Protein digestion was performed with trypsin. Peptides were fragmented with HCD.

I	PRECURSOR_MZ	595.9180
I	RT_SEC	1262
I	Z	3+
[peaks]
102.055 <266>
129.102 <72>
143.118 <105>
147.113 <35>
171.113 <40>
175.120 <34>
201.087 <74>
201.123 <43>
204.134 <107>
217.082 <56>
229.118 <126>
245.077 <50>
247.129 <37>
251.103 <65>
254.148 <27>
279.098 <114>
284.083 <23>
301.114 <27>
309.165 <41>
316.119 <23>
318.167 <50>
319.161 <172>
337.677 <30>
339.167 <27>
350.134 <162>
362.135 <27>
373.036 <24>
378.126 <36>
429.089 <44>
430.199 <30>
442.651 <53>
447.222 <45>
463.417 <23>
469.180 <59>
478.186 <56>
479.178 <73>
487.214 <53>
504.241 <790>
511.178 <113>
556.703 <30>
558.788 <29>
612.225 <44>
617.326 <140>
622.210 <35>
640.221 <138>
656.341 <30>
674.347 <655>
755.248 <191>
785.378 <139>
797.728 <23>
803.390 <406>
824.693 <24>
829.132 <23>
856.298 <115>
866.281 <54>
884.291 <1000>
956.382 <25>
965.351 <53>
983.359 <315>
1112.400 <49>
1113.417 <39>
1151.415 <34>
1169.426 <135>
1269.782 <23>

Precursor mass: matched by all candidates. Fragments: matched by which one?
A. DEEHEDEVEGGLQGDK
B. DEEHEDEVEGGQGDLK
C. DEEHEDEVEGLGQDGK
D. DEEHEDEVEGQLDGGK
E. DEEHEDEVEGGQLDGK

C. Totals of matched b and y ions: 19 for A, 17 for B, 21 for C, 18 for D and 19 for E.

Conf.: 0.99
Peak labels:
102.06,imm(E)
129.10,y1-H2O
143.12,internal GL-CO
147.11,y1
171.11,internal GL
201.12,internal EV-CO
204.13,y2
217.08,a2
229.12,internal EV
245.08,b2
301.11,internal GQD
309.17,y6++
319.16,y3
337.68,y7++
378.13,b6++
442.65,b7++
447.22,y4
487.21,y5-NH3
504.24,y5
511.18,b4
556.70,b9++
612.23,a5
617.33,y6
622.21,b5-H2O
640.22,b5
656.34,y7-H2O
674.35,y7
755.25,b6
785.38,y8-H2O
803.39,y8
856.30,a7
866.28,b7-H2O
884.29,b7
965.35,b8-H2O
983.36,b8
1112.40,b9
1151.42,b10-H2O
1169.43,b10